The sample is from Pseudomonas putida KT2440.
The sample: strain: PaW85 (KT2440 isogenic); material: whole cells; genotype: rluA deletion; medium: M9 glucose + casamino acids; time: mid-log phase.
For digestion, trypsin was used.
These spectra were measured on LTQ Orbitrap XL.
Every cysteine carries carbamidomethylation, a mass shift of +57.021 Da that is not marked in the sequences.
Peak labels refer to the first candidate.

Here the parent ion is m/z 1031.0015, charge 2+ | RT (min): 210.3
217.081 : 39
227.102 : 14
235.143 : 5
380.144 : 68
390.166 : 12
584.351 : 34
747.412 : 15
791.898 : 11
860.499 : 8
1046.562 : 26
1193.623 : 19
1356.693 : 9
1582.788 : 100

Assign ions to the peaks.
- 584.35: y5
- 747.41: y6 +Y
- 860.50: y7 +L
- 1046.56: y9 +GE
- 1193.62: y10 +F
- 1356.69: y11 +Y
- 1582.79: y13 +PE
- 791.90: y13^2+
- 217.08: b2 +SE
- 380.14: b3 +Y
- 227.10: PE internal
- 390.17: PEY internal

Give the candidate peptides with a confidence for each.
SEYVPEYFGELYPALQR 0.99

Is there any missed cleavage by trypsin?
Zero missed sites.